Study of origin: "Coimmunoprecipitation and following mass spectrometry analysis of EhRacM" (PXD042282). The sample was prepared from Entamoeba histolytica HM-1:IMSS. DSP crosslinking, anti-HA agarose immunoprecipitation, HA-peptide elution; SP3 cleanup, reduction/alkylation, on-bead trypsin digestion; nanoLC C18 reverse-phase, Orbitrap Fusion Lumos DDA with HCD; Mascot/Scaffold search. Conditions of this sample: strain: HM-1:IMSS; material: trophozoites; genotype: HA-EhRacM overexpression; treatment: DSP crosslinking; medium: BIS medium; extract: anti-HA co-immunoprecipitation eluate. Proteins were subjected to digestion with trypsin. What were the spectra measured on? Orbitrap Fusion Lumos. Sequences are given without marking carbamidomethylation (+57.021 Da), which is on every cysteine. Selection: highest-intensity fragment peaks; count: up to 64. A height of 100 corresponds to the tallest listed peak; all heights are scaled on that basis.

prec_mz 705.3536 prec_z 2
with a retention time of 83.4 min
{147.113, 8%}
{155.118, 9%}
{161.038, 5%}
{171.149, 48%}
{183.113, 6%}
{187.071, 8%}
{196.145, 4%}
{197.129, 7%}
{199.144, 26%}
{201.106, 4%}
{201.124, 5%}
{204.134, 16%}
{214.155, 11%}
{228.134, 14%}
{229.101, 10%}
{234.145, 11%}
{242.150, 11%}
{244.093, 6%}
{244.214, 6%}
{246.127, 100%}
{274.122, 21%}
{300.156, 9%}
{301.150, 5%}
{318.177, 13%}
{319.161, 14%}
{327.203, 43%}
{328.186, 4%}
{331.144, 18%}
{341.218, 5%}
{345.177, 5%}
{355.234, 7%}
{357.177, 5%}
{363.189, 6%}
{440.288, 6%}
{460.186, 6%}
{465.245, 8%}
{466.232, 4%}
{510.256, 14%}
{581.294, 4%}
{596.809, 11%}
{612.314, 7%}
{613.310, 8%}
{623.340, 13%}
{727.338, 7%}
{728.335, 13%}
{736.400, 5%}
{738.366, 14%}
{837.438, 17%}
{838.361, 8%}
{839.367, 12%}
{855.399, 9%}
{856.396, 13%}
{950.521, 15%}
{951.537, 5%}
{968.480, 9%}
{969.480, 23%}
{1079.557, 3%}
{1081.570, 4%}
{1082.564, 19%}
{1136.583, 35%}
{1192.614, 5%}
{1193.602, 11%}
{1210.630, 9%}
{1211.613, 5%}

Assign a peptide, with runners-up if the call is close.
CLGELVDLFESK
Reliability: 99%

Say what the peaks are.
- 246.127: a2
- 1136.583: y10
- 274.122: b2
- 331.144: b3
- 837.438: y7
- 950.521: y8
- 738.366: y6
- 510.256: y4
- 623.340: y5
- 234.145: y2
- 300.156: int(LGE)
- 147.113: y1
- 460.186: b4
- 363.189: y3
- 345.177: y3-H2O
- 328.186: int(LVD)
- 1079.557: y9
Looks chimeric with: VVQLLQDFFNGK (2+), giving b2 199.144, y2 204.134, y3 318.177, b3 327.203, b4 440.288, y4 465.245, y5 612.314, y6 727.338, y7 855.399, y8 968.480, y9 1081.570